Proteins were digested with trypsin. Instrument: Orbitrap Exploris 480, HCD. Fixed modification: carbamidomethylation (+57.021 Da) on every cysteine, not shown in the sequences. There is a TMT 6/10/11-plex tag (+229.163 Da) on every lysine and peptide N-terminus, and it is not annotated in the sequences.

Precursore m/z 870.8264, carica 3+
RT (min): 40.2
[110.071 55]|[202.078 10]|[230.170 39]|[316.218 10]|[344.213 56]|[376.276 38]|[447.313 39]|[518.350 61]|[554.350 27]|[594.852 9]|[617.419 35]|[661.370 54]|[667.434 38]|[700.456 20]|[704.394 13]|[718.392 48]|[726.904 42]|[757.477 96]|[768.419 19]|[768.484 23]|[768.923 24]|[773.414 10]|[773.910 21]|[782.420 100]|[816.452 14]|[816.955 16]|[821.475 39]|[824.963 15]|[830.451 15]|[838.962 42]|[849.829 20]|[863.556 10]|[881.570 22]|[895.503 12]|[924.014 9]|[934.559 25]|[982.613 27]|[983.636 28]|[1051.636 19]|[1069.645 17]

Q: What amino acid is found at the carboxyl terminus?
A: K, that is, lysine.

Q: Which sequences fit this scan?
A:
#1 NPIITLTSHDNQLLGM(+15.99)VAAK (99%)

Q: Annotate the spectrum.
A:
110.07: imm H
230.17: whole tag
316.22: a1
344.21: b1
376.28: y1
447.31: y2
518.35: y3
554.35: b3
594.85: b9-H2O++
617.42: y4
661.37: b10++
667.43: b4
700.46: y5-CH4SO
718.39: b11++
757.48: y6-CH4SO
768.48: b5
773.41: b12-H2O++
773.91: b12-NH3++
782.42: b12++
821.48: y6
830.45: b13-NH3++
838.96: b13++
863.56: b6-H2O
881.57: b6
895.50: b14++
924.01: b15++
934.56: y7
982.61: b7
1051.64: b8-H2O
1069.65: b8